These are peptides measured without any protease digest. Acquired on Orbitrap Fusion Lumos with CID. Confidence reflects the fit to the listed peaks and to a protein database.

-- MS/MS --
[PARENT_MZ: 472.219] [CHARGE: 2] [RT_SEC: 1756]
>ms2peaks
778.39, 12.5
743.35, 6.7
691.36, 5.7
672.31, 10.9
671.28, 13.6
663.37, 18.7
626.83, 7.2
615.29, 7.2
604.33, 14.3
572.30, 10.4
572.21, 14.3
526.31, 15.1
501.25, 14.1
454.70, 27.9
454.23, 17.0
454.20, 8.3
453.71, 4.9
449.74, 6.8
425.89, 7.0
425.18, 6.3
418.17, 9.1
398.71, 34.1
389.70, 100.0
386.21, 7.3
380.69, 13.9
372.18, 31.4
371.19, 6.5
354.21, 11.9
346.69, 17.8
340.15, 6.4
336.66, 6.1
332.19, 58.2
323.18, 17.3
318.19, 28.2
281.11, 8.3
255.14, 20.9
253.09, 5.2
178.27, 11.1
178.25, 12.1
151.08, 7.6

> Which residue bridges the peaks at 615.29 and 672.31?
The gap amounts to 57.02; the matching residue is glycine (G) at residue mass 57.02.

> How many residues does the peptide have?
9 residues long.

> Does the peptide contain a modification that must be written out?
Yes. Modification(s): oxidation on M6.

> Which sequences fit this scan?
EAAGNM(ox)VHV
Assignment confidence: 99%
Runners-up: -

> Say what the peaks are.
y2 255.14; y6²⁺ 336.66; y3 354.21; y7²⁺ 372.18; int(GNM(ox)V) 418.17; b5-H2O 425.18; y4 501.25; b6-H2O 572.21; y5 615.29; b7-H2O 671.28; y6 672.31; y7 743.35
Probably mixed in: KSSTTVSSF (2+), giving y3 340.15; b6 604.33; b7 691.36; b8 778.39